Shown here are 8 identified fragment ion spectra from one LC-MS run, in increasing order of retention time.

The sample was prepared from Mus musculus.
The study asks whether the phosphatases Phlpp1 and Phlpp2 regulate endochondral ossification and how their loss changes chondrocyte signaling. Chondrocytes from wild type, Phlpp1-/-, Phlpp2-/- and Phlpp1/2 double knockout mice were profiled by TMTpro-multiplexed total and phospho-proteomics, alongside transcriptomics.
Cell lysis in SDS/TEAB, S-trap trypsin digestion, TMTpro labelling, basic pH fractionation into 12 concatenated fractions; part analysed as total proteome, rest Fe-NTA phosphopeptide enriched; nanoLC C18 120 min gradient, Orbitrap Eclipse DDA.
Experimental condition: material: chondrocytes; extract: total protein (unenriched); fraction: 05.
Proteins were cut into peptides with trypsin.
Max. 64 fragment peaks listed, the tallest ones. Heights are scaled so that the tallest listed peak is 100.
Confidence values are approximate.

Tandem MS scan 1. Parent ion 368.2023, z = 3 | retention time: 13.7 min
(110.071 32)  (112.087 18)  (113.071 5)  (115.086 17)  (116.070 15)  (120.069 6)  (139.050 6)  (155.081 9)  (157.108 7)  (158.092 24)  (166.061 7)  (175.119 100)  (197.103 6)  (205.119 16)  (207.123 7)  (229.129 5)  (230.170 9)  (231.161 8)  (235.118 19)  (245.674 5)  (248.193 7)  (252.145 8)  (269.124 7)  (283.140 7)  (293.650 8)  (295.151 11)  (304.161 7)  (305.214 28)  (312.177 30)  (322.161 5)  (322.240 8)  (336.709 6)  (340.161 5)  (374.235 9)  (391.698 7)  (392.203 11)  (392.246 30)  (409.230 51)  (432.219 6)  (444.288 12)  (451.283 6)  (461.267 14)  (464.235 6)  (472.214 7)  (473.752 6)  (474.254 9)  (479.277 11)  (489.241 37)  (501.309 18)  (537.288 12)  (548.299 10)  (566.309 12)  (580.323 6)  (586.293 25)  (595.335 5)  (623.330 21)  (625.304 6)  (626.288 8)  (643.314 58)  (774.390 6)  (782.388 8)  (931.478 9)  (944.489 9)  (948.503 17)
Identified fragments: immonium H at 110.071 | immonium R-NH3 at 112.087 | y1-H2O+ at 157.108 | y1-NH3+ at 158.092 | y1+ at 175.119 | y3++ at 205.119 | PH-CO internal at 207.123 | PH internal at 235.118 | y2-NH3+ at 295.151 | whole tag at 305.214 | y2+ at 312.177 | y3-NH3+ at 392.203 | b1+ at 392.246 | y3+ at 409.230 | a2+ at 451.283 | b2-H2O+ at 461.267 | b2+ at 479.277 | y5+ at 537.288 | b3-H2O+ at 548.299 | b3+ at 566.309 | a4+ at 595.335 | b4+ at 623.330
Assignment: [TMTpro]-SSSGAPHR
Match confidence: 99%
Alternatives: none
Explained intensity: 52%; Protein match: Acyl-CoA-binding domain-containing protein 5 (Acbd5, Q5XG73)

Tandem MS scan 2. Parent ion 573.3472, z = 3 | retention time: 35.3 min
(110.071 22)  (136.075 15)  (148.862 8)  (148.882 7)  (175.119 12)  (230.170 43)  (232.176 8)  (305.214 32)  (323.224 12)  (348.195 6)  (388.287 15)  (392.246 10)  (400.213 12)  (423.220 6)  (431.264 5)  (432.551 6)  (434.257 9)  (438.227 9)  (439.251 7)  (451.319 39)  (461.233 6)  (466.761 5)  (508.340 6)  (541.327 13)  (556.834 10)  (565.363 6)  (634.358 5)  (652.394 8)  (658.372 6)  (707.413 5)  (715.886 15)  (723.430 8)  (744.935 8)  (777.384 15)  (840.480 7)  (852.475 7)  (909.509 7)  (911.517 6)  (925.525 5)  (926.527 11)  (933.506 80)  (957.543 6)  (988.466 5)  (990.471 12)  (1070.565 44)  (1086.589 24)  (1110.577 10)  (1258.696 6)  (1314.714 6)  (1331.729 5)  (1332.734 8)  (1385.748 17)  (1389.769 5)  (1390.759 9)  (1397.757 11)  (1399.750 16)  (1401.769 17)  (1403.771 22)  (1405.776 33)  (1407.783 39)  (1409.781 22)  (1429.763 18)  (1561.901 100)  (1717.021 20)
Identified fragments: whole tag at 305.214 | b1+ at 434.257 | y1+ at 451.319 | y2+ at 565.363 | b6++ at 634.358 | y3+ at 652.394 | y4+ at 723.430 | y5+ at 852.475
Assignment: [TMTpro]-EK[TMTpro]EASNK[TMTpro]
Match confidence: 90%
Alternatives: none
Explained intensity: 12%; Protein match: Inositol polyphosphate 5-phosphatase OCRL (Ocrl, Q6NVF0)

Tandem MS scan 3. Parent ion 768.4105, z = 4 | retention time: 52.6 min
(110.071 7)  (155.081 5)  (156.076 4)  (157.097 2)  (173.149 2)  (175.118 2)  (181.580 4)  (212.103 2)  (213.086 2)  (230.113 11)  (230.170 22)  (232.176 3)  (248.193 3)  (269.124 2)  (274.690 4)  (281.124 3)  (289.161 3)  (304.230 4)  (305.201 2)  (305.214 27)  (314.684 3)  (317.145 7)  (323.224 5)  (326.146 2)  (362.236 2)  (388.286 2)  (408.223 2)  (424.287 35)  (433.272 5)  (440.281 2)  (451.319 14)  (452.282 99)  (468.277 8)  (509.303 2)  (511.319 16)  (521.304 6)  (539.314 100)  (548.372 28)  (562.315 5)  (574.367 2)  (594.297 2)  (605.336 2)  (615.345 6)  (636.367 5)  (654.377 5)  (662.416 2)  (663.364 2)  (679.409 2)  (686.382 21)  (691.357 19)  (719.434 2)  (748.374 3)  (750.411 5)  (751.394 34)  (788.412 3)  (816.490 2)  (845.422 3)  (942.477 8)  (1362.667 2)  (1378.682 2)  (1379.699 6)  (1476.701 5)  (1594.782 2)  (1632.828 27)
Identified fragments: y2++ at 274.690 | whole tag at 305.214 | b1+ at 433.272 | y1+ at 451.319 | y2+ at 548.372 | b2+ at 562.315 | y3+ at 662.416 | a3+ at 663.364 | b3+ at 691.357 | y4+ at 719.434 | b4+ at 788.412 | y5+ at 816.490 | b12+ at 1632.828
Assignment: [TMTpro]-QEEPPPGPQRPDPPASAAAGPGNPK[TMTpro]
Match confidence: 90%
Alternatives: none
Explained intensity: 22%; Protein match: Telomerase RNA component interacting RNase (Trir, Q9D735)

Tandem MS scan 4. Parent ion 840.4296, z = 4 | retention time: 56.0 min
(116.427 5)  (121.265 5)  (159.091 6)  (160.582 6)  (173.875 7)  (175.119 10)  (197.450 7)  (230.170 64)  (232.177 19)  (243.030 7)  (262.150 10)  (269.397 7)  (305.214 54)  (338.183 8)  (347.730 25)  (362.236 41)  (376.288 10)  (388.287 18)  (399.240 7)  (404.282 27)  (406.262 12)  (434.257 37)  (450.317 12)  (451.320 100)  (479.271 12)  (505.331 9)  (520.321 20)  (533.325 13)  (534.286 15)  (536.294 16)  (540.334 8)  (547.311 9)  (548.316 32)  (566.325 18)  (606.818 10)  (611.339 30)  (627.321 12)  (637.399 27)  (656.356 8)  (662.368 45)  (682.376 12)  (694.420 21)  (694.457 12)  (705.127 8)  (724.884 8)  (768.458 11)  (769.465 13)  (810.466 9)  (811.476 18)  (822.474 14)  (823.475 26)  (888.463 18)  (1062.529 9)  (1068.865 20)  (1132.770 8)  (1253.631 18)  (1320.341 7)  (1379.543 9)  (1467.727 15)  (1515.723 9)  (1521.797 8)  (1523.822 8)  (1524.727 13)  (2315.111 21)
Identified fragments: whole tag at 305.214 | y3++ at 347.730 | a1+ at 406.262 | b1+ at 434.257 | y1+ at 451.320 | a2+ at 505.331 | b2+ at 533.325 | y6++ at 534.286 | y8++ at 627.321 | b3+ at 662.368 | y3+ at 694.457 | b5+ at 888.463 | y8+ at 1253.631 | y10+ at 1467.727
Assignment: [TMTpro]-EVEPEPTEEK[TMTpro]DVDADEEDSRK[TMTpro]
Match confidence: 90%
Alternatives: none
Explained intensity: 35%; Protein match: Eukaryotic translation initiation factor 2 subunit 2 (Eif2s2, Q99L45)

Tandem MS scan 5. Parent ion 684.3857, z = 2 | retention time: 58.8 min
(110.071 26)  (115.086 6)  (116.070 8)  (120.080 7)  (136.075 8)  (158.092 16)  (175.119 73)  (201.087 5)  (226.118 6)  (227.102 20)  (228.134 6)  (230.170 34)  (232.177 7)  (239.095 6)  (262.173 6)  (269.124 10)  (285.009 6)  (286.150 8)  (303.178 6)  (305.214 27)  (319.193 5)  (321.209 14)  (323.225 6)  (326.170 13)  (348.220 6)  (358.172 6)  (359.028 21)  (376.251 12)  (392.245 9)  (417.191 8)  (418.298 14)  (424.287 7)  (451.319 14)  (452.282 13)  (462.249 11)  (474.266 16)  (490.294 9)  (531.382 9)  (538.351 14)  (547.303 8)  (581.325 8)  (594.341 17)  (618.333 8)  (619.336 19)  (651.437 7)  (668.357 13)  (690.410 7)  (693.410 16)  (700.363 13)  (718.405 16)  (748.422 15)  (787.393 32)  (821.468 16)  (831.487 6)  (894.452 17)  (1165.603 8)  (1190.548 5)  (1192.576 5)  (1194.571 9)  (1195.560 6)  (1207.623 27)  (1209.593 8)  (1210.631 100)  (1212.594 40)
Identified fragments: y1-NH3+ at 158.092 | y1+ at 175.119 | y2-NH3+ at 286.150 | y2+ at 303.178 | whole tag at 305.214 | b1+ at 392.245 | y3-NH3+ at 417.191 | y4+ at 547.303 | b3+ at 594.341 | b4+ at 693.410 | b5+ at 821.468
Assignment: [TMTpro]-STTVQLMQR
Match confidence: 99%
Alternatives: none
Explained intensity: 22%
Probable co-eluting peptide: [TMTpro]-ANEVISK[TMTpro], charge 2, m/z 684.92; its peaks: y1+ at 451.319 | b2+ at 490.294 | y2+ at 538.351 | b3+ at 619.336 | y3+ at 651.437 | b4+ at 718.405 | b5+ at 831.487

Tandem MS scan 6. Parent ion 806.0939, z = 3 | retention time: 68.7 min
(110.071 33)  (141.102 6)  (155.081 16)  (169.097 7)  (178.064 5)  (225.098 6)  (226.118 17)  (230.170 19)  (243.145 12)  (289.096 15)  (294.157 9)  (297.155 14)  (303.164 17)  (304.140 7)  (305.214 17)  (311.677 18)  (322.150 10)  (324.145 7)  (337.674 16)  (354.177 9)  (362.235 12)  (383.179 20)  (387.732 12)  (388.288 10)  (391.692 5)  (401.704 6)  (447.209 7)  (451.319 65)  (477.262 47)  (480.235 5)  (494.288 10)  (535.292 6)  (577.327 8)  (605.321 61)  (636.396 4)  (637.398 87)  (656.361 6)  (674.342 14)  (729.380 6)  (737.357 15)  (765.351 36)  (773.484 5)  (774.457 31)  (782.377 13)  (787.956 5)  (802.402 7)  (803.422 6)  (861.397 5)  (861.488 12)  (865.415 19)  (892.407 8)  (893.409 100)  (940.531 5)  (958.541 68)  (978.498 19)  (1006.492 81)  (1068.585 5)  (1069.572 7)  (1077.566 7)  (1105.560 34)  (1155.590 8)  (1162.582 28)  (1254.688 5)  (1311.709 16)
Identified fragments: immonium H at 110.071 | PA-CO internal at 141.102 | GP internal at 155.081 | PA internal at 169.097 | SH internal at 225.098 | QP internal at 226.118 | QC[Carbamidomethyl] internal at 289.096 | PAQ internal at 297.155 | PSH-H2O internal at 304.140 | whole tag at 305.214 | PSH internal at 322.150 | HW internal at 324.145 | GPAQ internal at 354.177 | b1+ at 362.235 | y3++ at 387.732 | y1+ at 451.319 | b2+ at 477.262 | y6-NH3++ at 535.292 | a3+ at 577.327 | b3+ at 605.321 | y2+ at 637.398 | y9++ at 656.361 | a4+ at 737.357 | b4+ at 765.351 | y3+ at 774.457 | y4+ at 861.488 | a5+ at 865.415 | b5+ at 893.409 | y5-H2O+ at 940.531 | y5+ at 958.541 | a6+ at 978.498 | b6+ at 1006.492 | y6-H2O+ at 1068.585 | y6-NH3+ at 1069.572 | a7+ at 1077.566 | b7+ at 1105.560 | b8+ at 1162.582 | y8+ at 1254.688 | y9+ at 1311.709
Assignment: [TMTpro]-GDQC[Carbamidomethyl]QLVGPAQPSHWK[TMTpro]
Match confidence: 99%
Alternatives: none
Explained intensity: 80%; Protein match: Plectin (Plec, Q9QXS1)

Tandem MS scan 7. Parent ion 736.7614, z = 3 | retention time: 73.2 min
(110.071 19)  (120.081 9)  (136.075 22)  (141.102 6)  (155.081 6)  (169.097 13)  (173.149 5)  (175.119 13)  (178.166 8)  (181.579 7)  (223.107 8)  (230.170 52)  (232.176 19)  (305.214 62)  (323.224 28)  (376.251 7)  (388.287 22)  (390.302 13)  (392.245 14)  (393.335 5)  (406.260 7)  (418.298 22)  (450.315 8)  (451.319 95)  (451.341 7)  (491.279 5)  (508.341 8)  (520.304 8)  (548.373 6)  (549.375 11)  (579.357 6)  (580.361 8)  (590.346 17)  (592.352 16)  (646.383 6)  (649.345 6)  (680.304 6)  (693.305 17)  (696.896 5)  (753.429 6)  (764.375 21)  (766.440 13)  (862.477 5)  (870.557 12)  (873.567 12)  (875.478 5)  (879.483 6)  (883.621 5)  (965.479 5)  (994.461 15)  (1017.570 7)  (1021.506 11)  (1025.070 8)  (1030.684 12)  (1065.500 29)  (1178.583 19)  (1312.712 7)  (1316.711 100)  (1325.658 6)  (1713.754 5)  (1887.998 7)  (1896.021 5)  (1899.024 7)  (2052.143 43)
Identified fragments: immonium F at 120.081 | whole tag at 305.214 | b1+ at 392.245 | y1+ at 451.319 | b2+ at 520.304 | b3+ at 649.345 | b4+ at 764.375 | b10++ at 879.483 | y2+ at 883.621 | b6+ at 994.461 | y3+ at 1030.684 | b7+ at 1065.500 | b8+ at 1178.583 | b9+ at 1325.658
Assignment: [TMTpro]-SQEDTEAIFK[TMTpro]K[TMTpro]
Match confidence: 99%
Alternatives: none
Explained intensity: 32%; Protein match: U3 small nucleolar RNA-associated protein 6 homolog (Utp6, Q8VCY6)

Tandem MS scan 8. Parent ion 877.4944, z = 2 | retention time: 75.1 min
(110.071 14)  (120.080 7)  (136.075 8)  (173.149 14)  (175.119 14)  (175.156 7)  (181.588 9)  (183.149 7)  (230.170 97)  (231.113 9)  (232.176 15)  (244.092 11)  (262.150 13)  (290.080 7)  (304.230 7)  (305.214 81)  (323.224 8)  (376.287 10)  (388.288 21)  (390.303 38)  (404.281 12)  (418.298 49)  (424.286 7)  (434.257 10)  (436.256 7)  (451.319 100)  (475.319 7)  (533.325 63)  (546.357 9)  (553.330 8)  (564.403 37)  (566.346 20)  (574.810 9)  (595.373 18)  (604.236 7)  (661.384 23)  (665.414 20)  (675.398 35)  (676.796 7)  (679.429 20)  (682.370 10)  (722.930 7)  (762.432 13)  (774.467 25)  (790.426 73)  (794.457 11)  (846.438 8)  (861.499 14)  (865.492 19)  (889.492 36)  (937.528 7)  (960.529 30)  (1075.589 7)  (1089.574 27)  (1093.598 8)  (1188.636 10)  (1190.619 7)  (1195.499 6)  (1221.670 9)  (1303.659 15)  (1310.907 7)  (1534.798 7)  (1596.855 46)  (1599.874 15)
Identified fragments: DQ internal at 244.092 | whole tag at 305.214 | a1+ at 390.303 | b1+ at 418.298 | y1+ at 451.319 | b2+ at 533.325 | y2+ at 566.346 | b3+ at 661.384 | y3+ at 665.414 | a4+ at 762.432 | b4+ at 790.426 | y4+ at 794.457 | a5+ at 861.499 | y5+ at 865.492 | b5+ at 889.492 | b6+ at 960.529 | y7-H2O+ at 1075.589 | b7+ at 1089.574 | y7+ at 1093.598 | b8+ at 1188.636 | y8+ at 1221.670 | b9+ at 1303.659
Assignment: [TMTpro]-LDQEVAEVDK[TMTpro]
Match confidence: 99%
Alternatives: none
Explained intensity: 53%; Protein match: Tumor susceptibility gene 101 protein (Tsg101, Q61187)